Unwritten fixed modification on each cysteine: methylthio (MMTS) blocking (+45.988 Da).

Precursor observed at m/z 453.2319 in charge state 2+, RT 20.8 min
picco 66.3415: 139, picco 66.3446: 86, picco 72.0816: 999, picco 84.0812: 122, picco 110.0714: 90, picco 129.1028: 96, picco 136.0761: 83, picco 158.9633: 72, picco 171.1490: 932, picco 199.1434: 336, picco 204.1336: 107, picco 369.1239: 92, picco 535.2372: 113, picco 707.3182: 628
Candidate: VVTASEDGK [0.90]
Modifications: none; Theoretical neutral mass: 904.4502 Da; Mass error: -1.0 ppm; Share of listed intensity explained: 86%; Protein match: Periodic tryptophan protein 2 (PWP2, P25635); Location: 360-368; Species: Saccharomyces cerevisiae; Order taken from the database: T3-A4, S5-D7, G8-K9
Explained peaks: 204.1336: y2 +GK; 535.2372: y5 +SED; 707.3182: y7 +TA; 199.1434: b2 +VV; 129.1028: y1-H2O; 171.1490: a2; 72.0816: Imm-V; 84.0812: Imm-K-NH3

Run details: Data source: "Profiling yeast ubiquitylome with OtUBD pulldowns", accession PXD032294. Sample origin: Saccharomyces cerevisiae. Enzyme: trypsin. The measurements were made on Q Exactive.